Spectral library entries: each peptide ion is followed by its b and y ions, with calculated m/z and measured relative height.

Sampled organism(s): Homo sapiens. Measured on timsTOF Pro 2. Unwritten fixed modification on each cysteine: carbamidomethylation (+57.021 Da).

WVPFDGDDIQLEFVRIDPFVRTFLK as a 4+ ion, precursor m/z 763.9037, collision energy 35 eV
286.155	84	b2
504.305	94	y8++
763.482	29	y6
819.480	61	y13++
884.001	6	y14++
910.551	51	y7
932.378	34	b8
940.543	62	y15++
1004.573	84	y16++
1007.604	72	y8
1061.115	51	y17++
1118.628	46	y18++
1176.141	100	y19++
1204.652	6	y20++
1262.166	71	y21++
1335.700	62	y22++

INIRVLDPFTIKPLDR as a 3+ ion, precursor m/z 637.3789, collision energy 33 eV
250.645	41	y4++
371.235	29	y6++
403.230	28	y3
412.753	34	b7++
421.758	51	y7++
461.279	46	b8++
495.293	61	y8++
497.319	27	b4
500.283	82	y4
534.814	75	b9++
543.819	50	y9++
585.338	25	b10++
596.388	19	b5
628.378	69	y5
641.880	42	b11++
709.472	8	b6
741.462	27	y6
785.459	43	y13++
824.499	100	b7
842.001	36	y14++
842.509	26	y7
868.509	45	b15++
899.023	33	y15++
921.552	26	b8
989.578	24	y8
1068.620	49	b9
1086.631	28	y9
1169.668	25	b10
1282.752	16	b11

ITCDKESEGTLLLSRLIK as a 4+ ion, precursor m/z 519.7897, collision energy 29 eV
421.795	100	y7++
478.337	40	y8++
616.414	37	y5
665.409	63	y12++
729.498	44	y6
793.977	31	y14++
834.366	34	b7
842.582	37	y7
955.666	60	y8
1020.430	31	b9
1113.735	45	y10

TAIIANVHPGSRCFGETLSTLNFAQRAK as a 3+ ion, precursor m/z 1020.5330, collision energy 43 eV
286.176	9	b3
683.409	59	b7
762.891	100	b14++
820.468	30	b8
834.458	44	y7
947.542	44	y8
1048.590	25	y9
1120.566	40	y20++
1189.095	49	y21++
1238.629	44	y22++
1295.651	6	y23++
1331.169	61	y24++

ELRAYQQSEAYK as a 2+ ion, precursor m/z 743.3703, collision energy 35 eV
399.235	52	b3
510.256	70	y4
633.336	55	b5
761.394	75	b6
853.405	100	y7
889.453	18	b7
1087.505	67	y9
1105.527	27	b9
1176.564	56	b10
1339.628	63	b11

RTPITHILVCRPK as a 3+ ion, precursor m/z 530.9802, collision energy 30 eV
353.703	69	b6++
443.271	40	y7++
468.293	39	b4
560.297	14	y4
569.341	100	b5
659.366	85	y5
667.392	34	y11++
706.399	61	b6
772.450	87	y6
819.484	35	b7
885.534	69	y7
1022.593	39	y8

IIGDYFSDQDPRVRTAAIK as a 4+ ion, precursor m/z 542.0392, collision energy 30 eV
506.325	100	y9++
562.287	47	b5
563.838	36	y10++
627.867	41	y11++
659.420	21	y6
685.381	15	y12++
709.356	18	b6
728.897	56	y13++
758.488	9	y7
802.431	35	y14++
883.963	25	y15++
969.987	27	y17++

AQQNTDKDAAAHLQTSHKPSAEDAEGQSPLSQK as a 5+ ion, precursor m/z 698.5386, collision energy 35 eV
275.171	43	y2
362.203	55	y3
475.287	43	y4
572.340	54	y5
644.804	80	y12++
659.372	46	y6
680.323	54	y13++
682.831	75	b13++
844.452	71	y8
948.458	100	y18++
973.477	49	b18++
973.495	34	y9

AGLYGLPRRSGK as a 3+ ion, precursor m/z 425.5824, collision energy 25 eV
291.166	4	y3
407.256	13	y7++
435.767	36	y8++
447.267	5	y4
517.299	100	y9++
564.817	9	b11++
573.841	49	y10++
602.352	100	y11++
603.369	4	y5
700.421	4	y6
813.505	2	y7

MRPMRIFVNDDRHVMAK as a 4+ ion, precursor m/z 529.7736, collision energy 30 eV
218.150	38	y2
336.675	72	b5++
428.727	100	y7++
516.286	48	b8++
585.318	36	y5
592.796	42	y10++
630.821	45	b10++
666.330	34	y11++
688.334	4	b11++
741.419	13	y6
766.385	38	b12++
866.443	46	y14++
932.496	33	b7
985.487	26	b16++

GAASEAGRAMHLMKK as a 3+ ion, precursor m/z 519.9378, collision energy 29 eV
275.208	12	y2
406.248	11	y3
416.178	16	b5
487.215	11	b6
519.332	19	y4
520.241	37	b11++
536.299	26	y9++
571.818	30	y10++
576.783	22	b12++
636.339	35	y11++
642.303	23	b13++
656.391	23	y5
679.855	91	y12++
706.350	20	b14++
715.374	100	y13++
750.892	21	y14++
787.432	22	y6
902.415	12	b10
1039.474	12	b11